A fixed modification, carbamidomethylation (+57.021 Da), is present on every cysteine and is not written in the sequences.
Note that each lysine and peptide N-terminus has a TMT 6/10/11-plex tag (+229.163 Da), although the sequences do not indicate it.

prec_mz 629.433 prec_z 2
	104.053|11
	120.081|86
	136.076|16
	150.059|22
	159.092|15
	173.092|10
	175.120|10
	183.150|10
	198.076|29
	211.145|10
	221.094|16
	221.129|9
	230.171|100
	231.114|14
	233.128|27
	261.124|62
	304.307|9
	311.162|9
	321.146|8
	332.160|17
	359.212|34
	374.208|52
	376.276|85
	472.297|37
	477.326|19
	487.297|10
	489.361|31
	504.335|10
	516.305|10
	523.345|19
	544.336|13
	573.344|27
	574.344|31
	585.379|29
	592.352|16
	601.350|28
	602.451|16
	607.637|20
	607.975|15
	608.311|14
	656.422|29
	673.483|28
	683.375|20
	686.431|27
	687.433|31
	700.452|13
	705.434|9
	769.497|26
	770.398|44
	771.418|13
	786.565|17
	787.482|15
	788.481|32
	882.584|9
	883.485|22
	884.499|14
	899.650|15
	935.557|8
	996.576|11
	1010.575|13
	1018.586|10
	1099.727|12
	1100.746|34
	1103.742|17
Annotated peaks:
whole tag	230.171
y1	376.276
b2	472.297
b1	359.212
y2	489.361
b3	585.379
b4	656.422
y4	673.483
b5	769.497
y5	786.565
y3	602.451
y6	899.650
b6	882.584
Top candidate: ELLALLK
Posterior probability: 50%
Runners-up: EILALLK, probability 50%
Precursor neutral mass: 1256.851 Da

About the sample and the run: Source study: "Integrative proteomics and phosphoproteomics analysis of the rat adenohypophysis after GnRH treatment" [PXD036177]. This sample is of Rattus norvegicus origin. The sample: material: adenohypophysis; multiplexed conditions: negative control and GnRH (gonadorelin) treated. Proteins were proteolysed with trypsin. Tandem mass spectra were obtained on Q Exactive HF by means of HCD fragmentation.